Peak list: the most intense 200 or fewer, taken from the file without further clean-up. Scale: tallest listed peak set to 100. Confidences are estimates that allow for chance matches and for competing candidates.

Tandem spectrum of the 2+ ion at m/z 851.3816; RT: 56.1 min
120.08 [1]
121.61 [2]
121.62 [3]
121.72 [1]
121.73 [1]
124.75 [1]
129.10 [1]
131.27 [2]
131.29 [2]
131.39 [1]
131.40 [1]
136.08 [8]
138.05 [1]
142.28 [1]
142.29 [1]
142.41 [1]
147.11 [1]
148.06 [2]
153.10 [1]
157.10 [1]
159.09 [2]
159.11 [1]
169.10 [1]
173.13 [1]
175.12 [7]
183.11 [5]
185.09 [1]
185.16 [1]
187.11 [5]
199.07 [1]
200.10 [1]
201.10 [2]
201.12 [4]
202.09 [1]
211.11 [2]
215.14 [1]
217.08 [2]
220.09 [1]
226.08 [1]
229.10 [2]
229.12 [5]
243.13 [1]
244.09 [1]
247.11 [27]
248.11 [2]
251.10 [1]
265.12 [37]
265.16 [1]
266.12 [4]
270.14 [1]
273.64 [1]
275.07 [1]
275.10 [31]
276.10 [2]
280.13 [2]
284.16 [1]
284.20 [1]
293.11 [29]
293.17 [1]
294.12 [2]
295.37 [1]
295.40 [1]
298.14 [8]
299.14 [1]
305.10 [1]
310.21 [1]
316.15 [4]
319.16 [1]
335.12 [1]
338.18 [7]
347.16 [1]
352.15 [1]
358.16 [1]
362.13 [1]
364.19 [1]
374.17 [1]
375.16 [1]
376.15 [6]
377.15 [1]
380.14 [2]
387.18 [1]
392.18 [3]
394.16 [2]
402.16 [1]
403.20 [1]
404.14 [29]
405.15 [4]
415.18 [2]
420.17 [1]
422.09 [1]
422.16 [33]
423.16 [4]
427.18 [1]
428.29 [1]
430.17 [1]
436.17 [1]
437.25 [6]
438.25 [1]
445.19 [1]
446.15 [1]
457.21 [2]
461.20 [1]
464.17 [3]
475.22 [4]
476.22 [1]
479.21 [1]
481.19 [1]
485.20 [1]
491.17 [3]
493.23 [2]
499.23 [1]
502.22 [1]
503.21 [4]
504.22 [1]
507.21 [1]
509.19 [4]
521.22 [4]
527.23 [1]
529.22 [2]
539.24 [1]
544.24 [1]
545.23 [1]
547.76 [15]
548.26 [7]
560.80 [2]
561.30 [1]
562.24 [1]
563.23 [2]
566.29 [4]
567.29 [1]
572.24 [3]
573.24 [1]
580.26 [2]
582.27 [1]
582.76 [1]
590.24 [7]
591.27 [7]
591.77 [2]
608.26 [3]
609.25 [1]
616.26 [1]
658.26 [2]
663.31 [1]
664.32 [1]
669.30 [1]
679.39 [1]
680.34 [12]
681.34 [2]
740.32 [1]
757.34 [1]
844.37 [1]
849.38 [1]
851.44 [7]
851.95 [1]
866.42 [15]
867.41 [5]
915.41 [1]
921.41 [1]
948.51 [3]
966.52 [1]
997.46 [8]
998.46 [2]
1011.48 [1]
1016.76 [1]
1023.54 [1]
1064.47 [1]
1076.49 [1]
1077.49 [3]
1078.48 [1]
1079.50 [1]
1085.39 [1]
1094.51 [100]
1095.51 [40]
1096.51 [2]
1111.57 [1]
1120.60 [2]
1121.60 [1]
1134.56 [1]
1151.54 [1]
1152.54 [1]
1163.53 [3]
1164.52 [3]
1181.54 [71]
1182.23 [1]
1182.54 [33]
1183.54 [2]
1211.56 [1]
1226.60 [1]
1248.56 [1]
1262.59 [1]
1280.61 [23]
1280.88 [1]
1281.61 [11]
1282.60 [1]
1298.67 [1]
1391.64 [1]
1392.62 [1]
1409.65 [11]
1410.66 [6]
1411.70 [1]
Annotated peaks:
175.12 y1+
338.18 y2+
437.25 y3+
566.29 y4+
680.34 y5+
866.42 y6+
997.46 y7+
499.23 y7++
1094.51 y8+
547.76 y8++
1181.54 y9+
591.27 y9++
1280.61 y10+
1409.65 y11+
293.11 b2+
422.16 b3+
521.22 b4+
608.26 b5+
663.31 y5-NH3+
849.38 y6-NH3+
1076.49 y8-H2O+
539.24 y8-NH3++
1163.53 y9-H2O+
582.27 y9-H2O++
1262.59 y10-H2O+
1391.64 y11-H2O+
1392.62 y11-NH3+
275.10 b2-H2O+
404.14 b3-H2O+
503.21 b4-H2O+
590.24 b5-H2O+
265.12 a2+
394.16 a3+
493.23 a4+
580.26 a5+
157.10 SP-CO internal
159.11 VS-CO internal
169.10 VS-H2O internal
185.09 SP internal
187.11 VS internal
226.08 NE-H2O internal
244.09 NE internal
284.16 VSP internal
298.14 EVS-H2O internal
316.15 EVS internal
374.17 YEV-H2O internal
392.18 YEV internal
415.18 PMW internal
479.21 YEVS internal
529.22 PMWN internal
658.26 PMWNE internal
757.34 PMWNEV internal
136.08 imm. Y
159.09 imm. W
266.12 a2+ isotope
276.10 b2-H2O+ isotope
294.12 b2+ isotope
405.15 b3-H2O+ isotope
423.16 b3+ isotope
438.25 y3+ isotope
504.22 b4-H2O+ isotope
548.26 y8++ isotope
567.29 y4+ isotope
591.77 y9++ isotope
664.32 y5-NH3+ isotope
681.34 y5+ isotope
867.41 y6+ isotope
998.46 y7+ isotope
1095.51 y8+ isotope
1096.51 y8+ 2nd isotope
1164.52 y9-H2O+ isotope
1182.54 y9+ isotope
1183.54 y9+ 2nd isotope
1281.61 y10+ isotope
1282.60 y10+ 2nd isotope
1410.66 y11+ isotope
Putative peptide: EYEVSPMWNEVYR
Assignment confidence: 99%
PTMs: none
Chemical formula: C77H108N18O24S
Error: -1.1 ppm
Intensity explained: 80%
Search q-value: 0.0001
Protein: Uncharacterized protein (PSYICH_LOCUS13042, A0A9P0GF13)
Protein positions: 143-155
Precursor neutral mass: 1700.749 Da

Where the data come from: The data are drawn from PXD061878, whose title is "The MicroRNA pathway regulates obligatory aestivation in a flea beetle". In terms of species, the sample is from Psylliodes chrysocephalus. Sample details: material: whole body, adult females (pool of 4). Proteins were subjected to digestion with trypsin. The instrument in this experiment was Q Exactive; ions were fragmented by HCD.